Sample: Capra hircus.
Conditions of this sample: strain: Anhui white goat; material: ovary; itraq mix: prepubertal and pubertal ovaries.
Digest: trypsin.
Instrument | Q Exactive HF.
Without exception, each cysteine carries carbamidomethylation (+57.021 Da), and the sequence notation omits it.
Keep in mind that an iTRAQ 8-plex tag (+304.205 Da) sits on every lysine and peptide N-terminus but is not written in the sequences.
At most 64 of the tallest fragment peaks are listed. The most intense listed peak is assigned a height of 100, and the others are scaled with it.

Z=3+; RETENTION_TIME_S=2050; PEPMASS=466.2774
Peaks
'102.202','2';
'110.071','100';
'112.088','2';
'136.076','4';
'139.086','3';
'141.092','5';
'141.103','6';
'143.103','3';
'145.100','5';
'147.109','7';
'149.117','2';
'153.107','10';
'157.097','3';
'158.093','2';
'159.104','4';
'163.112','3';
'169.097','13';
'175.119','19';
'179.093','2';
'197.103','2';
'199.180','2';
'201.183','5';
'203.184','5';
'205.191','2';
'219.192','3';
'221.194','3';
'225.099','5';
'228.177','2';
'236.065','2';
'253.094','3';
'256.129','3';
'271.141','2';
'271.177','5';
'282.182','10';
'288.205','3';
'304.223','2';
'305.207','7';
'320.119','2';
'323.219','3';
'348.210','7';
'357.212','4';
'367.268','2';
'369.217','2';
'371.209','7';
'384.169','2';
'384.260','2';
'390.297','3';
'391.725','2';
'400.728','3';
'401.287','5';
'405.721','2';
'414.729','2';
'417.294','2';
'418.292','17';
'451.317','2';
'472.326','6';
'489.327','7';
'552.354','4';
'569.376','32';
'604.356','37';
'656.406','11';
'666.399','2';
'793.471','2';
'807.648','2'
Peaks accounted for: 175.119 [y1]; 288.205 [y2]; 401.287 [y3]; 472.326 [y4]; 569.376 [y5]; 656.406 [y6]; 793.471 [y7]; 418.292 [b1]; 489.327 [b2]; 604.356 [b3]; 371.209 [b4++]; 414.729 [b5++]; 158.093 [y1-NH3]; 271.177 [y2-NH3]; 384.260 [y3-NH3]; 552.354 [y5-NH3]; 405.721 [b5-H2O++]; 390.297 [a1]; 141.103 [int PA-CO]; 169.097 [int PA]; 197.103 [int HS-CO]; 225.099 [int HS]; 253.094 [int DH]; 256.129 [int SPA]; 282.182 [int PAL]; 110.071 [immonium H]; 112.088 [immonium R-NH3]
First choice: IADHSPALLR (prob. 99%)
Formula: C55[13C]7H105N18[15N]O17; Monoisotopic mass: 1395.8141 Da; Precursor mass error: -2.7 ppm; Matched intensity: 72%; Bond coverage: 9 of 9; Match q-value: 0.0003